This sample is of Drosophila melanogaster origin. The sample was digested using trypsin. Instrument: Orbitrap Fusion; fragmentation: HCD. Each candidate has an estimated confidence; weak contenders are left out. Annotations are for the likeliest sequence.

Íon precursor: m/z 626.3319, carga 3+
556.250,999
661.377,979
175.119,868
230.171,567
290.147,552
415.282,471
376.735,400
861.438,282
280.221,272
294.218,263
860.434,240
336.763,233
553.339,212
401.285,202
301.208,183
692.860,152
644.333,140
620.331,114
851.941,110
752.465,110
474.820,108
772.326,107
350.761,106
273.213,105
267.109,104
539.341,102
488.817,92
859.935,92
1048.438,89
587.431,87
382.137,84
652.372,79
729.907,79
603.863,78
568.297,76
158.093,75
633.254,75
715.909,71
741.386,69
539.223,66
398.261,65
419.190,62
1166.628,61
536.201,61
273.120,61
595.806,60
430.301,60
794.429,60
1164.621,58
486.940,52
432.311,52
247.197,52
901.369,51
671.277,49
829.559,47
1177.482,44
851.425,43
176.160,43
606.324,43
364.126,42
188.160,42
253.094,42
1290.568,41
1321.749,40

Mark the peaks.
158.093 y1-NH3, 175.119 y1, 230.171 cleaved tag, 253.094 int DH, 267.109 int HE, 273.120 y2-NH3, 290.147 y2, 294.218 b1^2+, 350.761 b2^2+, 364.126 int DHE-H2O, 382.137 int DHE, 415.282 b3^2+, 419.190 y3, 488.817 b4^2+, 539.223 y4-NH3, 553.339 b5^2+, 556.250 y4, 587.431 b1, 603.863 b6^2+, 620.331 prec-H2O^3+, 652.372 b7-H2O^2+, 661.377 b7^2+, 671.277 y5, 729.907 b8^2+, 772.326 y6, 794.429 b9^2+, 829.559 b3, 851.941 b10^2+, 901.369 y7, 1048.438 y8, 1177.482 y9, 1290.568 y10, 1321.749 b7

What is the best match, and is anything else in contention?
#1 [+229.1629]-K[+229.1629]IEFETDHEDR: 99%

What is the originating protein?
Laminin subunit alpha (LanA, Q00174), residues 1185 to 1195 (other genes whose proteins hold it: 1).

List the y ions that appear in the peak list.
y1, y2, y3, y4, y5, y6, y7, y8, y9 and y10.

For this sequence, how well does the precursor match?
The computed m/z is 626.3317; the error is therefore +0.3 ppm.